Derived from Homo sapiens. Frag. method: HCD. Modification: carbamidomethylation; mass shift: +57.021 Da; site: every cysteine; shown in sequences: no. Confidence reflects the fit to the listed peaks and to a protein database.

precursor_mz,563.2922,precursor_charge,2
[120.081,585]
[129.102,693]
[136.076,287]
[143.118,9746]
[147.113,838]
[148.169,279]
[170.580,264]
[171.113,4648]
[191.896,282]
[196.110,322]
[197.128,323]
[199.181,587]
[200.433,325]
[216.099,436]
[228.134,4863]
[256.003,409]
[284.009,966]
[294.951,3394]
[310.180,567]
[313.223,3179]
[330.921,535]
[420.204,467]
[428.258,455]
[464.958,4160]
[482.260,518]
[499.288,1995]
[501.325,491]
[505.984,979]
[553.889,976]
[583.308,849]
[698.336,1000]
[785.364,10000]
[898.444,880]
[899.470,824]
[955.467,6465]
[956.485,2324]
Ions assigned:
y1 +K 147.113
y2 +Y 310.180
y4 +AT 482.260
y5 +T 583.308
y6 +D 698.336
y7 +S 785.364
y8 +L 898.444
y9 +G 955.467
b2 +GL 171.113
b3 +G 228.134
y1-H2O 129.102
a2 143.118
imm(Y) 136.076
Proposed sequence: GLGLSDTATYK
How sure: 99%
Mods: none | Chemical formula: C49H80N12O18 | Organism: Homo sapiens | Precursor neutral mass: 1124.570 Da